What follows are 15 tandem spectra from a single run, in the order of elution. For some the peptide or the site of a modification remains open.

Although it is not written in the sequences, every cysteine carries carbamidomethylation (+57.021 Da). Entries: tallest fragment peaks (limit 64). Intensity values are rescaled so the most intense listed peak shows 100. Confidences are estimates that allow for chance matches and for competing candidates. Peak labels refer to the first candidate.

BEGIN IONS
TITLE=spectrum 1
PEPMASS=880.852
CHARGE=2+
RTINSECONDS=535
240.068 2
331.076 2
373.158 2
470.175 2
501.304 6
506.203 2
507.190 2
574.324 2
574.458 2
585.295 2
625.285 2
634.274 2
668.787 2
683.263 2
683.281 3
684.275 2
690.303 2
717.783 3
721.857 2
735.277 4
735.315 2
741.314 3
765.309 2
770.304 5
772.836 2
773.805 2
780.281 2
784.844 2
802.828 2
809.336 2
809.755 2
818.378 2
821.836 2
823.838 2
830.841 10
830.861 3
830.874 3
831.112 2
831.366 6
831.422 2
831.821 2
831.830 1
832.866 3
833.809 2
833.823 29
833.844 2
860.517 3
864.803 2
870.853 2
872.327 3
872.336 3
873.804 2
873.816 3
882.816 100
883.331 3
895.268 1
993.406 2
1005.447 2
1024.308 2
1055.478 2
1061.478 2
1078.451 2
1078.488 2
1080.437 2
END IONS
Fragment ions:
585.295 y7-98
683.281 y7
735.277 b7
770.304 y8
872.336 prec-17(2+)
Peptide: SQSSDTEQQSPTS(ph)GGGK - less likely, 35%; else SQSSDTEQQS(ph)PTSGGGK - less likely, 15%; else SQSSDTEQQSPT(ph)SGGGK - less likely, 10%
Observed mass: 1759.689 Da

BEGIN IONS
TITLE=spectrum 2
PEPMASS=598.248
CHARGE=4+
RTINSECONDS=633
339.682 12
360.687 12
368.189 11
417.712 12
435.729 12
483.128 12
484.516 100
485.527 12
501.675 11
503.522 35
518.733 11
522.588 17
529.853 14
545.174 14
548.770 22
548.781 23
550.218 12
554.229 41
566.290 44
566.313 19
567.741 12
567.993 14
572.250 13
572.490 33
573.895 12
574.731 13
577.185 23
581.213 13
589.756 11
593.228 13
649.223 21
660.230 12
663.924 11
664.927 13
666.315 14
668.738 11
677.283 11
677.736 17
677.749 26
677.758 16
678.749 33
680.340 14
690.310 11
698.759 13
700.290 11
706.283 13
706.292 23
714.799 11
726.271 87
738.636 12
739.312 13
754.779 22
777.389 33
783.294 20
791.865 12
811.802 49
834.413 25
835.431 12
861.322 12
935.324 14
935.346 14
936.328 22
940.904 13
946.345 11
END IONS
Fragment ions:
360.687 y6(2+)
417.712 y7(2+)
706.292 y12-17(2+)
714.799 y12(2+)
834.413 y7
Peptide: CAAGATNVCGPGT(ph)CVNLPDGYR - less likely, 25%; else CAAGAT(ph)NVCGPGTCVNLPDGYR - less likely, 20%; else CAAGATNVCGPGTCVNLPDGY(ph)R - less likely, 15%
Observed mass: 2388.963 Da

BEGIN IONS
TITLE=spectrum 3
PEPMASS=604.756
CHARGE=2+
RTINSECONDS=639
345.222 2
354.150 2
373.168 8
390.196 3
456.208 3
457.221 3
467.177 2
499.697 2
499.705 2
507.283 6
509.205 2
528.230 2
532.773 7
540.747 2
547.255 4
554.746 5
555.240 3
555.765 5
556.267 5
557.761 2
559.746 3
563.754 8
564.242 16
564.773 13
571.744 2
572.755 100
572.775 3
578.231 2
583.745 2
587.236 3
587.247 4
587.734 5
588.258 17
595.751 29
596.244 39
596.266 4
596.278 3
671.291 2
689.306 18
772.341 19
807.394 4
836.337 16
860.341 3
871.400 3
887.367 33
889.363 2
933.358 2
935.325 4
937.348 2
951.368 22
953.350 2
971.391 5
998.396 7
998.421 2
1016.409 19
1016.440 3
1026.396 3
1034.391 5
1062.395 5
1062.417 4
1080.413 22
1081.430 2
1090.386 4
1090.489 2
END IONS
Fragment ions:
345.222 y3
373.168 b3
456.208 b4-64
467.177 y7-18(2+)
555.765 prec-98(2+)
556.267 prec-98(2+) 13C
572.755 prec-64(2+)
588.258 y4
595.751 prec-18(2+)
596.244 prec-17(2+)
671.291 y5-18
689.306 y5
772.341 y6-64
836.337 y6
887.367 y7-64
933.358 y7-18
935.325 b7
951.368 y7
1016.409 y8-64
1034.391 b8
1062.395 y8-18
1080.413 y8
Peptide: KEDM(ox)TY(ph)AVR - almost certain, 99%
Modified residues: oxidation on M4 and phosphorylation on Y6
Molecular formula: C47H78N13O20PS
Calculated monoisotopic mass: 1207.4944 Da
Explained intensity: 70%
Organism: Homo sapiens
Observed mass: 1207.497 Da

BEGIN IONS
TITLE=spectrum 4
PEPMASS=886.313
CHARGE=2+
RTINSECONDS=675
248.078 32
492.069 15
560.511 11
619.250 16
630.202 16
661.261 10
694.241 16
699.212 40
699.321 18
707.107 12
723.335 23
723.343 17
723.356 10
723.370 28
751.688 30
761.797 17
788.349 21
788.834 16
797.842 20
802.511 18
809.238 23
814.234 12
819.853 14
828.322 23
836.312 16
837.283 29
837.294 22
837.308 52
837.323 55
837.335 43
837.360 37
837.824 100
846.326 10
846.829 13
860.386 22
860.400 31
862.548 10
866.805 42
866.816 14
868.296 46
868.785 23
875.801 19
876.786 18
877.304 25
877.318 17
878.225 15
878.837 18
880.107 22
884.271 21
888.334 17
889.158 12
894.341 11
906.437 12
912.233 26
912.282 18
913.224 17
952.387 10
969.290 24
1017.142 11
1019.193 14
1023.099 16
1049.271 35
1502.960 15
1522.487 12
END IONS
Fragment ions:
630.202 b4
699.212 b5-98
723.343 y7
814.234 b6-98
837.323 prec-98(2+)
837.824 prec-98(2+) 13C
860.400 y8
877.304 prec-18(2+)
912.233 b6
1049.271 b7
Peptide: DRDY(ph)S(ph)DHPSGGSYR - highly likely, 90%
Modified residues: phosphorylation on Y4 and phosphorylation on S5
Molecular formula: C66H96N22O32P2
Calculated monoisotopic mass: 1770.6036 Da
Explained intensity: 25%
Observed mass: 1770.611 Da

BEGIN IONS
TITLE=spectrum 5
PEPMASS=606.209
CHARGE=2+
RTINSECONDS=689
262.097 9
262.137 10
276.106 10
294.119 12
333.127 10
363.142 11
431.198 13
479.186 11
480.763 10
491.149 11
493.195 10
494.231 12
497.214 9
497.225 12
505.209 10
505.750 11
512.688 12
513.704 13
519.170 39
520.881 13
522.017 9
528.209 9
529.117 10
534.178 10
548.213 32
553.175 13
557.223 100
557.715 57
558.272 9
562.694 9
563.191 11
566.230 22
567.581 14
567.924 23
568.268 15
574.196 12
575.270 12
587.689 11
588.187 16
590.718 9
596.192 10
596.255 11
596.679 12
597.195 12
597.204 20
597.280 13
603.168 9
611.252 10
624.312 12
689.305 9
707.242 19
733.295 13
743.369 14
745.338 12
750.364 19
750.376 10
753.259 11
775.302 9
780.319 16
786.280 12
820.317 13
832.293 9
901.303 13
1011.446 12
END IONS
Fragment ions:
262.137 y2
294.119 b3-98
479.186 y7(2+)
494.231 b5-98
513.704 y8-98(2+)
557.223 prec-98(2+)
562.694 y8(2+)
563.191 y8(2+) 13C
574.196 b5-18
597.195 prec-18(2+)
603.168 y4-17
707.242 b6
733.295 y5
820.317 y6
Peptide: SS(ph)HSLDY(ph)DK - highly likely, 90%; else S(ph)SHSLDY(ph)DK - less likely, 5%
Modified residues: phosphorylation on S2 and phosphorylation on Y7
Molecular formula: C44H68N12O24P2
Calculated monoisotopic mass: 1210.3945 Da
Explained intensity: 27%
Organism: Homo sapiens
Observed mass: 1210.403 Da

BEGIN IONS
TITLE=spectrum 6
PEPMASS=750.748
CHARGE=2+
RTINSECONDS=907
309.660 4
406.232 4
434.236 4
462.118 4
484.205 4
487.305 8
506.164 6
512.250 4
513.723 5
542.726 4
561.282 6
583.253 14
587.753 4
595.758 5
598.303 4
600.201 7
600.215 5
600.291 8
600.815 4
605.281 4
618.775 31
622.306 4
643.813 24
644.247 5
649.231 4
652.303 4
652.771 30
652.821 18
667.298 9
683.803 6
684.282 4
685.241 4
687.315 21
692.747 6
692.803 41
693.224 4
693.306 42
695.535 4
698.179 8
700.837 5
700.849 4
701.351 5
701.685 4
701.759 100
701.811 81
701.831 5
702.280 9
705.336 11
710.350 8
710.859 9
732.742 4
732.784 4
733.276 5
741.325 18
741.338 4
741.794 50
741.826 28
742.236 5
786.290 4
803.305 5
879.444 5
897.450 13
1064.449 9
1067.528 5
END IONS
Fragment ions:
600.201 b5-98
644.247 y11-98(2+)
693.224 y11(2+)
698.179 b5
701.759 prec-98(2+)
705.336 y7-98
742.236 prec-17(2+)
786.290 y7-17
803.305 y7
Peptide: DYS(ph)DHPS(ph)GGSYR - less likely, 25%; else DYS(ph)DHPSGGS(ph)YR - less likely, 15%; else DYS(ph)DHPSGGSY(ph)R - less likely, 10%; else DY(ph)SDHPS(ph)GGSYR - less likely, 5%
Observed mass: 1499.481 Da

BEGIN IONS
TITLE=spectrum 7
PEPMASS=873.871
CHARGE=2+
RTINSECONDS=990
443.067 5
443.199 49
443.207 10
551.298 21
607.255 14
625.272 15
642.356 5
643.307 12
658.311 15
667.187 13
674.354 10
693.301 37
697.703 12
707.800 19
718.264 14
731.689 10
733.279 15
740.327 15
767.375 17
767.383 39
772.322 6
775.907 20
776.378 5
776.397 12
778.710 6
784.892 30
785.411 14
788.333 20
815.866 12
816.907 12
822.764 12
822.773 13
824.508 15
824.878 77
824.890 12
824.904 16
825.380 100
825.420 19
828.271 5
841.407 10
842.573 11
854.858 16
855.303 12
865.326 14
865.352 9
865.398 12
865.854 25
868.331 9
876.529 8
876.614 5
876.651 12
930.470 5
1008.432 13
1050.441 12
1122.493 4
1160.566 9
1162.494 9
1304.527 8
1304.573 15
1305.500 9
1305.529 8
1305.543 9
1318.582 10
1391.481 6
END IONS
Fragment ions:
443.199 b4
824.878 prec-98(2+)
825.380 prec-98(2+) 13C
841.407 b8
865.352 prec-17(2+)
1008.432 b9
1162.494 b11
1304.527 y11
1305.529 y11 13C
1318.582 b12
Peptide: RGNDPLTSS(ph)PGRS(ph)SR - less likely, 35%; else RGNDPLTSS(ph)PGRSS(ph)R - less likely, 35%
Observed mass: 1745.727 Da

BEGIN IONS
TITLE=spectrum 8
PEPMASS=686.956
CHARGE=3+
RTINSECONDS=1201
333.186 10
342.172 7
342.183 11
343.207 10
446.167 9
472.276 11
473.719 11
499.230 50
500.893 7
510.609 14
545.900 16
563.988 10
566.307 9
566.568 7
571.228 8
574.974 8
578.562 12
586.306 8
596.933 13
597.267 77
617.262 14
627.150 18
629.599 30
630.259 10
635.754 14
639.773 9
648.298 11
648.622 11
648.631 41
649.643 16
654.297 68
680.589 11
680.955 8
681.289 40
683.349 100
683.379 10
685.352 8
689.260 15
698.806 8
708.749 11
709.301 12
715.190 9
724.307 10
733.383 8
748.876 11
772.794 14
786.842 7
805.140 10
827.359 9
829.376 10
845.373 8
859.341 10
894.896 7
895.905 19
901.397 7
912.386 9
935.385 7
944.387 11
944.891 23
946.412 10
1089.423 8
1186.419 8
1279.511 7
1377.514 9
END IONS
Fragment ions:
342.172 y6(2+)
343.207 y3
499.230 y9(2+)
571.228 b11-18(2+)
586.306 y5
630.259 y11-18(2+)
639.773 b13-98(2+)
654.297 prec-98(3+)
680.955 prec-18(3+)
681.289 prec-17(3+)
683.349 y6
698.806 y13-98(2+)
894.896 y17-98(2+)
935.385 y17-17(2+)
Peptide: ATPGHTGCLS(ph)PGCPDQPAR - more likely than not, 80%; else AT(ph)PGHTGCLSPGCPDQPAR - less likely, 5%
Organism: Homo sapiens
Observed mass: 2057.846 Da

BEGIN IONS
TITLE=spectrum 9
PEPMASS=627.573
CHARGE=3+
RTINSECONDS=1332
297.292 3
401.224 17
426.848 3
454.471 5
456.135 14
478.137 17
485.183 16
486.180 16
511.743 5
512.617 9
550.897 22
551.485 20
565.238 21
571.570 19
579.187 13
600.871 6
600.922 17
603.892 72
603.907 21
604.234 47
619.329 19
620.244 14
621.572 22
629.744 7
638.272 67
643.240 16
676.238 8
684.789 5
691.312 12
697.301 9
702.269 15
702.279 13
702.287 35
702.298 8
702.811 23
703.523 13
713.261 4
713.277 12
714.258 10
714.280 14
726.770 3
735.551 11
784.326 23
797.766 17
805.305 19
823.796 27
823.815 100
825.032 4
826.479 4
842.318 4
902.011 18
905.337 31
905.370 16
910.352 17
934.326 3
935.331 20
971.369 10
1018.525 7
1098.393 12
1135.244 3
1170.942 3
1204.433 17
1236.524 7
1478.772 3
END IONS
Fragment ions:
478.137 b3
486.180 y7(2+)
603.892 y12(3+)
620.244 b9(2+)
621.572 prec-18(3+)
702.287 y10(2+)
713.277 y5
823.815 y11(2+)
842.318 y6
905.337 y12(2+)
910.352 b6
971.369 y7
Peptide: AYY(ph)EFREEAY(ph)HSR - almost certain, 98%
Modified residues: phosphorylation on Y3 and phosphorylation on Y10
Molecular formula: C78H107N21O30P2
Calculated monoisotopic mass: 1879.6968 Da
Explained intensity: 33%
Organism: Homo sapiens
Observed mass: 1879.697 Da

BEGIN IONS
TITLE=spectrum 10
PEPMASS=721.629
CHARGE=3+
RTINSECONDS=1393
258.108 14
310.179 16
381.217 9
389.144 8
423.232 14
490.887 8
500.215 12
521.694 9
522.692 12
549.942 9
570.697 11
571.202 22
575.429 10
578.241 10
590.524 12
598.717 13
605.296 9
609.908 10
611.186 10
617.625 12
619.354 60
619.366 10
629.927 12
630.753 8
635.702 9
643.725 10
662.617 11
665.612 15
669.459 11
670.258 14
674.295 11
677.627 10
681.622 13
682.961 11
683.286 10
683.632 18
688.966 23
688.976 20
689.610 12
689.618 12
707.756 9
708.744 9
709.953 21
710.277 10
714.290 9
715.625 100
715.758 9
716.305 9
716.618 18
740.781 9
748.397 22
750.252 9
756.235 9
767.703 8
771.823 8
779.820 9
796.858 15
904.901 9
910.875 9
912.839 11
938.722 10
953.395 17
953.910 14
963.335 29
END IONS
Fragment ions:
258.108 b2
310.179 y5(2+)
423.232 y3
570.697 b9-17(2+)
571.202 b5-17
619.354 y5
643.725 b10(2+)
688.966 prec-98(3+)
715.625 prec-18(3+)
748.397 y6
779.820 y12-17(2+)
953.395 y15(2+)
Peptide: QESENS(ph)CNKEEEPVFTR - more likely than not, 75%; else QES(ph)ENSCNKEEEPVFTR - less likely, 15%
Organism: Homo sapiens
Observed mass: 2161.865 Da

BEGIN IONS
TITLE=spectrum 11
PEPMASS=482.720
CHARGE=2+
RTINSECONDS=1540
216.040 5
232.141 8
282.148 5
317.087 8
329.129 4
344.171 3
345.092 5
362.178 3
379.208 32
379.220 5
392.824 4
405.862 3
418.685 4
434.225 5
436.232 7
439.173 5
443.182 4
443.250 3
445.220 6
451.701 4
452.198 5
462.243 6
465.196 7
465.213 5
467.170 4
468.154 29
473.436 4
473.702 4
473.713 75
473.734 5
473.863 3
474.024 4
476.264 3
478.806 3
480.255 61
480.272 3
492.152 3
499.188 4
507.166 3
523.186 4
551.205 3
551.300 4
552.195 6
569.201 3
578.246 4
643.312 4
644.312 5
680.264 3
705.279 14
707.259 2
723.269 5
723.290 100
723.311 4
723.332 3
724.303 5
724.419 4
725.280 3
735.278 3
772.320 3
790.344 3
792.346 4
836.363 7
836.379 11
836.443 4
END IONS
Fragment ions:
216.040 immonium Y(ph)
232.141 y2
362.178 y3-17
379.208 y3
418.685 y6(2+)
462.243 y4-18
467.170 b3-18
468.154 b3-17
473.713 prec-18(2+)
480.255 y4
492.152 int(Y(ph)TF)
569.201 b4-17
705.279 y5-18
723.290 y5
772.320 b6-18
836.363 y6
Peptide: QLY(ph)TFGR - almost certain, 99%
Modified residues: phosphorylation on Y3
Molecular formula: C41H62N11O14P
Calculated monoisotopic mass: 963.4215 Da
Explained intensity: 63%
Organism: Homo sapiens
Observed mass: 963.425 Da

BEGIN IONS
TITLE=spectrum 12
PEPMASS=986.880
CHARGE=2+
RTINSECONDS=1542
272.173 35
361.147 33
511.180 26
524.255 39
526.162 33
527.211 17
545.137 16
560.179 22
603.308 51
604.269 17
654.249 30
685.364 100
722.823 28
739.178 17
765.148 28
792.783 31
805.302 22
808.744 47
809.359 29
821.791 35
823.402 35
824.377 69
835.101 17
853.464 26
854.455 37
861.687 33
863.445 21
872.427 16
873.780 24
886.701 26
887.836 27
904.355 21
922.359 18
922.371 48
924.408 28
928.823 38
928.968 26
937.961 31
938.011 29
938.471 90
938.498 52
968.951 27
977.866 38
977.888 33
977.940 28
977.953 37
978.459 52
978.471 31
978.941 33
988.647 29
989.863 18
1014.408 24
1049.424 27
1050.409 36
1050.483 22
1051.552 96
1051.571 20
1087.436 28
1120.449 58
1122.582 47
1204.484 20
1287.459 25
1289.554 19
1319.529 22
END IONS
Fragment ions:
603.308 y5
654.249 b5
977.866 prec-18(2+)
1204.484 y9
1319.529 y10
Peptide: AQCYMDTEQY(ph)EEAVR - less likely, 30%; else AQCYMDT(ph)EQYEEAVR - less likely, 30%
Observed mass: 1971.745 Da

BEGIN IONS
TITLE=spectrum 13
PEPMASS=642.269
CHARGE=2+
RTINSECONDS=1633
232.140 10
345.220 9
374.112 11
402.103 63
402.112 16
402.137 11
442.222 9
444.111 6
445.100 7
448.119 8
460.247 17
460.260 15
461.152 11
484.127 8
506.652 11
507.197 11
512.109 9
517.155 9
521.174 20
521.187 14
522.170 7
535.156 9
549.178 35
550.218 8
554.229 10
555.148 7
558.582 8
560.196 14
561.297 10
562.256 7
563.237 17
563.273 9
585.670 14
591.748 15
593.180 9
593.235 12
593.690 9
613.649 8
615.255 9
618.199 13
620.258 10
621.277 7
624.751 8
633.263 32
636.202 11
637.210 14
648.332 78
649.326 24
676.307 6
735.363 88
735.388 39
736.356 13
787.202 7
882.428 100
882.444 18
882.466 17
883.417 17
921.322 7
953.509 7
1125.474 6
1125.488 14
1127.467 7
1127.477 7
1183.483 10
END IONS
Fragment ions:
232.140 y2
345.220 y3
374.112 a3
402.103 b3
460.247 y4
521.174 a4
535.156 int(GY(ph)FS)
549.178 b4
554.229 y9-18(2+)
561.297 y5
563.237 y9(2+)
591.748 y10(2+)
618.199 b5-18
633.263 prec-18(2+)
636.202 b5
648.332 y6
735.363 y7
882.428 y8
1125.474 y9
Peptide: TGY(ph)FSSTDLGR - almost certain, 99%
Modified residues: phosphorylation on Y3
Molecular formula: C52H79N14O22P
Calculated monoisotopic mass: 1282.5231 Da
Explained intensity: 53%
Organism: Homo sapiens
Observed mass: 1282.523 Da

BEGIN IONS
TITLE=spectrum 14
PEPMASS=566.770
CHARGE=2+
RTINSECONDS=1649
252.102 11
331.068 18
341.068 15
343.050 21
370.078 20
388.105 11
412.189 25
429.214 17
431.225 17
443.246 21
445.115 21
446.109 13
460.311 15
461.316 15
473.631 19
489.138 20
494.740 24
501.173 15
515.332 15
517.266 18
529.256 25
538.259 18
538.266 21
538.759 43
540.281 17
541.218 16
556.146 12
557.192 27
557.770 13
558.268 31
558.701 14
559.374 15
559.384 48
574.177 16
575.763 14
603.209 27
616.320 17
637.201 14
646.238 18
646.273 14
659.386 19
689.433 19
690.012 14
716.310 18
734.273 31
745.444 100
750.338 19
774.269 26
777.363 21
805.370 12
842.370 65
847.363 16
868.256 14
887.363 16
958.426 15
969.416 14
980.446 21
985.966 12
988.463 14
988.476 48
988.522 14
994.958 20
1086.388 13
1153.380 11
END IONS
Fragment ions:
370.078 b3-18
445.115 b4
460.311 y4
494.740 y8(2+)
529.256 y9-18(2+)
538.259 y9(2+)
556.146 b5-18
557.770 prec-18(2+)
559.384 y5
745.444 y7
774.269 b7
887.363 b8
988.476 y8
Peptide: GSY(ph)GEVTLVK - almost certain, 99%
Modified residues: phosphorylation on Y3
Molecular formula: C47H78N11O19P
Calculated monoisotopic mass: 1131.5213 Da
Explained intensity: 29%
Organism: Homo sapiens
Observed mass: 1131.525 Da

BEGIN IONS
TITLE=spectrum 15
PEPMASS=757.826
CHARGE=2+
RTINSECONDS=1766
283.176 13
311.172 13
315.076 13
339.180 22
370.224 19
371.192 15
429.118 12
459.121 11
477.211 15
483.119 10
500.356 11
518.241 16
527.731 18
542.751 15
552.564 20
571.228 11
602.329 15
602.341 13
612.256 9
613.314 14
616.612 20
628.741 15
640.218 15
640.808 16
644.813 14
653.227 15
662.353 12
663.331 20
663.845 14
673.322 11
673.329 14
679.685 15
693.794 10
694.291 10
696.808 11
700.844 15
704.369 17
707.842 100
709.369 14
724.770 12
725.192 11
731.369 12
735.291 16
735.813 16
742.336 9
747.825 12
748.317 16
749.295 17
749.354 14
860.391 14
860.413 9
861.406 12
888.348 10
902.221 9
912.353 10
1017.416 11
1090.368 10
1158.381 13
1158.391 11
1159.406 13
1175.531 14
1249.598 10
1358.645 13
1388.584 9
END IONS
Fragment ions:
571.228 y9-18(2+)
602.329 y5
628.741 y10-17(2+)
644.813 y11-98(2+)
673.322 y12-98(2+)
693.794 y11(2+)
694.291 y11(2+) 13C
731.369 y6
749.295 prec-17(2+)
1158.391 b10
1175.531 y10-98
Peptide: AGLNCS(ph)TENMPIK - more likely than not, 75%; else AGLNCST(ph)ENMPIK - less likely, 15%
Organism: Homo sapiens
Observed mass: 1513.637 Da

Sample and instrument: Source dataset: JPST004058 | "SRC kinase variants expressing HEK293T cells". Species sampled: Homo sapiens. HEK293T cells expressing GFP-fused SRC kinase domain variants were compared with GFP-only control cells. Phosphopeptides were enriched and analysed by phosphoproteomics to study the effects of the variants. Sample details: strain: HEK293T; material: cell lysate; extract: TiO2 phosphopeptide enrichment. Proteins were proteolysed with trypsin.